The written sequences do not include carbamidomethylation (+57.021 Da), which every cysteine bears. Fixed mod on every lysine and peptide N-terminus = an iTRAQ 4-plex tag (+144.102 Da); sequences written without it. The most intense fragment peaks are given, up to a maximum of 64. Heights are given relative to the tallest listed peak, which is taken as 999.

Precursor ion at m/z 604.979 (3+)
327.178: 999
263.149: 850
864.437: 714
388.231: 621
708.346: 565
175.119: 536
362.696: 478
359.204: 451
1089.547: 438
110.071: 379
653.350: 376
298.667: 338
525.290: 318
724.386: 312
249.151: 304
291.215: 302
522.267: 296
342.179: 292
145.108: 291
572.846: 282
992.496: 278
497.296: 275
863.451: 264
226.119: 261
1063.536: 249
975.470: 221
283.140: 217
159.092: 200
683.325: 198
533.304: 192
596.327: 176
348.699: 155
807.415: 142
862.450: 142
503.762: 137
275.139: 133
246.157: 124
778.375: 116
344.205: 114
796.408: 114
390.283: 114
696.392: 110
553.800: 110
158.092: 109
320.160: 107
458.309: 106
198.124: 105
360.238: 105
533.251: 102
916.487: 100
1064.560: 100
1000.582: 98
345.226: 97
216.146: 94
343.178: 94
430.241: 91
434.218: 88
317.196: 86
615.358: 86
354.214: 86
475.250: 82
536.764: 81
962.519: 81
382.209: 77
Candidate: ATAHAGAPQGVWYPSR, probability 99%
Modified residues: only the fixed ones
Chemical formula: C79[13C]3H121N24[15N]O22
Matched intensity: 73%
Protein match: IQ domain-containing protein N (Iqcn, A0A1D5RMD1)
Position in protein: 1140-1155
Species: Mus musculus
Precursor neutral mass: 1811.915 Da
Residues whose order the peaks leave open: P14-S15
Annotation: y1 +R (175.12); y3 +PS (359.20); y4 +Y (522.27); y5 +W (708.35); y6 +V (807.42); y7 +G (864.44); y8 +Q (992.50); y9 +P (1089.55); b1 +A (216.15); b2 +T (317.20); b3 +A (388.23); b4 +H (525.29); b4++ (263.15); b5 +A (596.33); b5++ (298.67); b6 +G (653.35); b6++ (327.18); b7 +A (724.39); b7++ (362.70); b9++ +PQ (475.25); b10++ +G (503.76); y1-NH3 (158.09); y3-NH3 (342.18); y8-NH3 (975.47); y9-NH3++ (536.76); a3 (360.24); a4 (497.30); a7 (696.39); int. PQ-CO (198.12); int. PQ (226.12); int. PQG (283.14); int. GVW (343.18); int. PQGV (382.21); imm H (110.07); imm W (159.09); whole tag (145.11)

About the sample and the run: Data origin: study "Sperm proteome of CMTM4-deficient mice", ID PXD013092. Sampled organism(s): Mus musculus. The peptides result from digestion with trypsin. For these measurements the instrument was Q Exactive.